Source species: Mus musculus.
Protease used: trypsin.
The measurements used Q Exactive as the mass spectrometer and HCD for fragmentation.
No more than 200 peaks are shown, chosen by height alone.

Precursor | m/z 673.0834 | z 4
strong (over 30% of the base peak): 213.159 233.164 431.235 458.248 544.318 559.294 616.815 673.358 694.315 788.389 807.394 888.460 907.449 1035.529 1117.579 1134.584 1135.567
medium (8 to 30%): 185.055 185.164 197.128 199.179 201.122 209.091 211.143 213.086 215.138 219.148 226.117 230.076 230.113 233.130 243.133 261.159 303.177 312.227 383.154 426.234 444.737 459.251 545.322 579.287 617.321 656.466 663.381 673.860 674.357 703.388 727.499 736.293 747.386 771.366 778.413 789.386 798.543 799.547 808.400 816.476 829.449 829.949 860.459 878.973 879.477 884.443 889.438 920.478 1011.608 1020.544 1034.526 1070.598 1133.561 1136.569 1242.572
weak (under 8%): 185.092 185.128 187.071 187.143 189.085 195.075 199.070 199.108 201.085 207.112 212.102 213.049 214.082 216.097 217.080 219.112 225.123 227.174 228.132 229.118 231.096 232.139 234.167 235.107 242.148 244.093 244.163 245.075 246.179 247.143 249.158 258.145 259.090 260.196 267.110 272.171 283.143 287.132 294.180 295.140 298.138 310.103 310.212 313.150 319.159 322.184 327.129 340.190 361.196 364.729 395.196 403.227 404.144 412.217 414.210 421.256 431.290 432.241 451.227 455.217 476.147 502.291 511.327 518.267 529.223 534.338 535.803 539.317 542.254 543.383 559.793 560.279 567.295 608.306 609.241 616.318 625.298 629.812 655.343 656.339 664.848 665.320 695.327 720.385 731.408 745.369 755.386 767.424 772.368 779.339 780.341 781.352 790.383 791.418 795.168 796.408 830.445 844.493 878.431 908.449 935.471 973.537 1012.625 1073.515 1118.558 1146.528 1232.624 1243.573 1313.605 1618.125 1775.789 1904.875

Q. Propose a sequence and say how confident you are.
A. NKPDSTQLILEHAGSYFDEIQQR
Assignment confidence: very strong
Competing matches: none in contention

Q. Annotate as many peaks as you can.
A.
y(2) 303.177
y(3) 431.235
y(4) 544.318
y(6) 788.389
y(7) 935.471
y(10) 1242.572
y(11) 1313.605
b(4) 455.217
b(5) 542.254
b(7) 771.366
b(8) 884.443
b(15)++ 796.408
b(19)++ 1073.515
y(3)-NH3 414.210
y(5)-H2O 655.343
y(13)-H2O++ 781.352
b(2)-NH3 226.117
b(3)-H2O 322.184
b(4)-H2O++ 219.112
b(6)-H2O 625.298
b(6)-H2O++ 313.150
y(3) isotope 432.241
y(4) isotope 545.322
b(7) isotope 772.368
y(6) isotope 789.386
y(6) 2nd isotope 790.383
y(10) isotope 1243.573
Looks chimeric with: LPTNLLDQFER (2+, m/z 673.36): b(2) 211.143, b(4) 426.234, y(3) 451.227, b(5) 539.317, y(4) 579.287, y(5) 694.315, b(7) 767.424, y(6) 807.394, y(7) 920.478, y(8) 1034.526, y(9) 1135.567, y(10) 1232.624